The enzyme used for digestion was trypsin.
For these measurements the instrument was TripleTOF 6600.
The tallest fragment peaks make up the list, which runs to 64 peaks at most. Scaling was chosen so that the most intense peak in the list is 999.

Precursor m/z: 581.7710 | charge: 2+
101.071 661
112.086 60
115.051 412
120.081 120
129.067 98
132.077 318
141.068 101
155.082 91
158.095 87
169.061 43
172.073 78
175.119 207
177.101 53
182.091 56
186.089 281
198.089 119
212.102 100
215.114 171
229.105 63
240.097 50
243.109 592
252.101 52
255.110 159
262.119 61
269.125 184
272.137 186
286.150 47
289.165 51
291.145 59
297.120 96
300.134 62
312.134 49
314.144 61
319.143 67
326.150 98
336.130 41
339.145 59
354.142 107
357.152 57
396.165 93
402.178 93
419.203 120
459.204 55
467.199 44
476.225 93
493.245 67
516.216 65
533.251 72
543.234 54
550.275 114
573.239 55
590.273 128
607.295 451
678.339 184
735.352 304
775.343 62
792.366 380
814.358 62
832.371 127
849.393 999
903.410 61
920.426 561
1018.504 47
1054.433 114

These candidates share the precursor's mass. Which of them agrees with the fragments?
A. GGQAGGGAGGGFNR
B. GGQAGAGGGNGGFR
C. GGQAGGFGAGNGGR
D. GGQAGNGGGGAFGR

A.

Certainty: 0.99
Identified fragments:
849.39 y10
101.07 imm Q
243.11 b3
920.43 y11
607.30 y6
115.05 b2
792.37 y9
735.35 y8
186.09 int(GQ)
175.12 y1
272.14 y2-17
678.34 y7
215.11 a3
590.27 y6-17
832.37 y10-17
120.08 imm F
419.20 y3-17
550.28 y5
354.14 b5-17
129.07 int(AG)
297.12 b4-17
476.23 y4-17
158.10 y1-17
172.07 int(GGG)
533.25 y5-17
493.25 y4
775.34 y9-17
262.12 int(FN)
314.14 b4
903.41 y11-17
112.09 imm R-17
289.17 y2
286.15 a4
467.20 b7-18